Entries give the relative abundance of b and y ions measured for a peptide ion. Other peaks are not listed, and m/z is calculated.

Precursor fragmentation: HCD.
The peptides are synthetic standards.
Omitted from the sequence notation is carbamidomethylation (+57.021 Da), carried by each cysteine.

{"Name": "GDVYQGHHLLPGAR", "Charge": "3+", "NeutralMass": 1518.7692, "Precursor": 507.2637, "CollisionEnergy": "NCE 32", "peaks": [[173.056,89,"b2"],[175.119,59,"y1"],[200.619,60,"y4²⁺"],[246.156,9,"y2"],[272.124,148,"b3"],[303.178,35,"y3"],[382.232,154,"y7²⁺"],[400.230,668,"y4"],[435.187,12,"b4"],[447.696,29,"b8²⁺"],[450.762,143,"y8²⁺"],[479.272,208,"y9²⁺"],[504.238,54,"b9²⁺"],[513.314,266,"y5"],[543.302,204,"y10²⁺"],[560.780,17,"b10²⁺"],[624.833,999,"y11²⁺"],[626.398,268,"y6"],[674.368,213,"y12²⁺"],[731.881,6,"y13²⁺"],[757.326,9,"b7"],[763.457,315,"y7"],[894.385,45,"b8"],[900.516,24,"y8"],[957.538,77,"y9"],[1007.469,16,"b9"],[1085.596,11,"y10"],[1120.553,7,"b10"]]}

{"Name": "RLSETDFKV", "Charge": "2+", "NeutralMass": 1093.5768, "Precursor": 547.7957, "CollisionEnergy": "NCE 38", "peaks": [[118.086,10,"y1"],[246.181,80,"y2"],[270.192,14,"b2"],[357.224,10,"b3"],[393.250,22,"y3"],[486.267,51,"b4"],[489.256,6,"b8²⁺"],[587.315,44,"b5"],[702.342,999,"b6"],[849.410,122,"b7"],[977.505,15,"b8"]]}

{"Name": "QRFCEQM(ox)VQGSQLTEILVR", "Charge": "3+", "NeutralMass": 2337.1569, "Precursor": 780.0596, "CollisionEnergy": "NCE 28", "peaks": [[175.119,289,"y1"],[274.187,150,"y2"],[285.167,97,"b2"],[387.271,148,"y3"],[425.187,294,"b6²⁺"],[498.705,666,"b7²⁺"],[500.355,248,"y4"],[548.239,160,"b8²⁺"],[592.266,153,"b4"],[612.268,105,"b9²⁺"],[629.398,227,"y5"],[640.779,135,"b10²⁺"],[684.295,67,"b11²⁺"],[721.309,176,"b5"],[730.446,887,"y6"],[843.530,587,"y7"],[849.367,277,"b6"],[971.588,280,"y8"],[996.403,344,"b7"],[1058.620,288,"y9"],[1095.471,270,"b8"],[1115.642,999,"y10"],[1243.700,480,"y11"],[1342.769,102,"y12"]]}